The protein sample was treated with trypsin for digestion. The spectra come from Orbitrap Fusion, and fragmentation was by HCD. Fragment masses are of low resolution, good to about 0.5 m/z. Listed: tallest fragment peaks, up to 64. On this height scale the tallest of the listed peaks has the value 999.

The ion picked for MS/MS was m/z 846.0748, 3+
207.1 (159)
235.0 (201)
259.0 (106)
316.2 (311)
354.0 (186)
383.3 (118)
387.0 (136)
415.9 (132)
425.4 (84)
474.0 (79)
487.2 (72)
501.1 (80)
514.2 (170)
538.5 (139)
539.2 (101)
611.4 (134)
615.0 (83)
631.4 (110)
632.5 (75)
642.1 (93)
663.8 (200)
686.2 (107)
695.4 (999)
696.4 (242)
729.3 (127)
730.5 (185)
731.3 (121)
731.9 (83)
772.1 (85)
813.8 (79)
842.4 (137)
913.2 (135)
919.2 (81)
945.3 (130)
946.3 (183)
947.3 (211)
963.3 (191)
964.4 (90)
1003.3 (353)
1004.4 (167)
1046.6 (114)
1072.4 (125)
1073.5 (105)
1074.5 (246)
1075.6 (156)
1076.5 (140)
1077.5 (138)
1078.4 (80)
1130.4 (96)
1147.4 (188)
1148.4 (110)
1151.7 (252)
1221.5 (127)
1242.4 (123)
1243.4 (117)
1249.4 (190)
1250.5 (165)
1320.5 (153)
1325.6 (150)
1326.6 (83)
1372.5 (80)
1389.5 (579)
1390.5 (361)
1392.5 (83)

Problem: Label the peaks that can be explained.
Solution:
y13²⁺	695.4
y13	1389.5
y13+i	1390.5
y9	1003.3
y5²⁺	316.2
y22²⁺	1151.7
y10	1074.5
b2	235.0
b9	963.3
b11	1147.4
y8 or b9-NH3	946.3
b5-H2O	514.2
y9+i	1004.4
a2	207.1
y10+i	1075.6
y11²⁺	611.4
b9-H2O or y18²⁺	945.3
y11	1221.5
y3	383.3
y20²⁺	1046.6
b11+i	1148.4
y5	631.4
b11-NH3	1130.4
b9+i	964.4
b14²⁺	731.9
y13-NH3	1372.5
y8²⁺	474.0

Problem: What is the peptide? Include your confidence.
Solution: M[Oxidation]SPLSDTTNLAPAM[Oxidation]AGTDVFTHVK (prob. 0.99)

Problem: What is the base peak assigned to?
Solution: At m/z 695.4: y13²⁺, corresponding to the last 13 residues (PAMAGTDVFTHVK), charge 2+.

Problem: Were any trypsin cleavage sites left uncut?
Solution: None.

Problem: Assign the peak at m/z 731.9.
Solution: m/z 731.9 is assigned as b14²⁺, that is, the first 14 residues (MSPLSDTTNLAPAM), charge 2+.